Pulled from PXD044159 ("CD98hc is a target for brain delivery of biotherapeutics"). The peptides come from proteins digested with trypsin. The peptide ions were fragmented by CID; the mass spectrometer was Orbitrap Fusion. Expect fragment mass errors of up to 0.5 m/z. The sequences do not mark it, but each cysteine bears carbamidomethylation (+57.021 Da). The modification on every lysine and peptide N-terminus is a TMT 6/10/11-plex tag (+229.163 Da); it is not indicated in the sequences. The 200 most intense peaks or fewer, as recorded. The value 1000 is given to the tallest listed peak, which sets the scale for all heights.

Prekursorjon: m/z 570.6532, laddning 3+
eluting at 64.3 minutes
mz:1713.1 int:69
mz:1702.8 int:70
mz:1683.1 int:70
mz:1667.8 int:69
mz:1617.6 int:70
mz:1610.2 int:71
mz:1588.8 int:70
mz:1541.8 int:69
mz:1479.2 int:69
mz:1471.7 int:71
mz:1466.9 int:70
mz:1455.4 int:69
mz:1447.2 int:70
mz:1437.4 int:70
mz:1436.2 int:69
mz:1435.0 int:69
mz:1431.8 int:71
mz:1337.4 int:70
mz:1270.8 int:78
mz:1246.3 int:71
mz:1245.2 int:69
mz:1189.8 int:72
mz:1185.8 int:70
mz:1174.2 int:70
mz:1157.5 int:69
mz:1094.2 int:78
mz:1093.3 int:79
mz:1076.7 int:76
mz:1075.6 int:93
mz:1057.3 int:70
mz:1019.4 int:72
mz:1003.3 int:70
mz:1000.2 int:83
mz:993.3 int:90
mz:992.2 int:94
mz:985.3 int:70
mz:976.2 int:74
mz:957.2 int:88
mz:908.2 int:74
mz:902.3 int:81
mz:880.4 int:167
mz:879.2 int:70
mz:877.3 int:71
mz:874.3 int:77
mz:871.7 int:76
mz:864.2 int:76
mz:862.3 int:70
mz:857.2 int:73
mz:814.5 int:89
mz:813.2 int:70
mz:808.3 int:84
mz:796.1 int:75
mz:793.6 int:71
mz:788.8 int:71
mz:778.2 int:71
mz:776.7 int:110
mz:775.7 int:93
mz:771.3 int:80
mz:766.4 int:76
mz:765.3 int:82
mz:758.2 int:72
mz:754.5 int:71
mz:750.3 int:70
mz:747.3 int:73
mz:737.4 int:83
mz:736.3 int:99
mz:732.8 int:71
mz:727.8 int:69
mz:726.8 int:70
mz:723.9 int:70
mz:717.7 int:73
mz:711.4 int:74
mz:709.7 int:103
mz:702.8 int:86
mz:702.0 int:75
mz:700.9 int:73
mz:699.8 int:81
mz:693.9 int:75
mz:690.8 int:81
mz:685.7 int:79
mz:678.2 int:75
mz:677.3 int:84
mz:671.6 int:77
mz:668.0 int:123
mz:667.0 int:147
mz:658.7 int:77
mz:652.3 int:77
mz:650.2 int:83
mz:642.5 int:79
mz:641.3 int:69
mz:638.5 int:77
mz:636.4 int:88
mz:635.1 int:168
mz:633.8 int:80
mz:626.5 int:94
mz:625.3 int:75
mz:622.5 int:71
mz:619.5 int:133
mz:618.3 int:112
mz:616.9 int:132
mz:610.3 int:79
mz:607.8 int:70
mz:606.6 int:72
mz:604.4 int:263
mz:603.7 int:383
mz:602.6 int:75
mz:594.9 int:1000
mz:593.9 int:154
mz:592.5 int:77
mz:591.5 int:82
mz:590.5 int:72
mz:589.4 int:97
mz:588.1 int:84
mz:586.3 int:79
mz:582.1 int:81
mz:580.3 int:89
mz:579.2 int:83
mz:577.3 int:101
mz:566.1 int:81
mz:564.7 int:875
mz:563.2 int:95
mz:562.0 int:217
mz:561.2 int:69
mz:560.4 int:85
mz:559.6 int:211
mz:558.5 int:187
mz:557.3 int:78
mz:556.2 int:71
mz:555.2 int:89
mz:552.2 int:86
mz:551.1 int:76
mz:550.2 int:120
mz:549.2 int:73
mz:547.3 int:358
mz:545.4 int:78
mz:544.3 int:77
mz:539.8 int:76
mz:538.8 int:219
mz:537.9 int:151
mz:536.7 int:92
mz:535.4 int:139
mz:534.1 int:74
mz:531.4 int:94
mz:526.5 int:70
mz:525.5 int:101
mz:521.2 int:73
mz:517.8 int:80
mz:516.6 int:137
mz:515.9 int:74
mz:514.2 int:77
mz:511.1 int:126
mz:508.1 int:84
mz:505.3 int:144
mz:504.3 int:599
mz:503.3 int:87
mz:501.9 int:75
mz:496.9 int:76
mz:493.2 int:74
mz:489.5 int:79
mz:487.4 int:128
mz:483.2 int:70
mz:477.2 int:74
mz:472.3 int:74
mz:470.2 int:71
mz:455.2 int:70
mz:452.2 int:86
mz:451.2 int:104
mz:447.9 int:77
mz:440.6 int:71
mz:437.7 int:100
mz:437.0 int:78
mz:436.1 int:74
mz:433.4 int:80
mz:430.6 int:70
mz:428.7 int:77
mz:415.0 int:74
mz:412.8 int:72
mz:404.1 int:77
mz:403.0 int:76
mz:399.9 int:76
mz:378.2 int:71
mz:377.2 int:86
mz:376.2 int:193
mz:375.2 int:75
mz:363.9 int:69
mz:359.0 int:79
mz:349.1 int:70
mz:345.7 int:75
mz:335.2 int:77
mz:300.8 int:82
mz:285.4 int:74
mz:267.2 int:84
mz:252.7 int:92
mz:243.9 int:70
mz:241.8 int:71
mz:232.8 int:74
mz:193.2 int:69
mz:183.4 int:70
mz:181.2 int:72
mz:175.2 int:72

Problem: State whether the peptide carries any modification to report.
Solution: No reportable modification.

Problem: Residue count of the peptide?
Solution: It contains 10 residues.

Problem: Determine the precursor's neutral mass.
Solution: Computed: 1708.938 Da. Method: (m/z − 1.00728) × 3.

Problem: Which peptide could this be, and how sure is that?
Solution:
#1 FQETEQTIQK (prob. 98%)

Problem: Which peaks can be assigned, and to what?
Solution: y1 at 376.2, y2 at 504.3, y2++ at 252.7, y7++ at 538.8, b7++ at 547.3, b8-H2O++ at 594.9, a2 at 477.2, b8++ or y8++ at 603.7, precursor-H2O+++ at 564.7

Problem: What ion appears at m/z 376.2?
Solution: Peak m/z 376.2 -> y1: the last residue (K), charge 1+.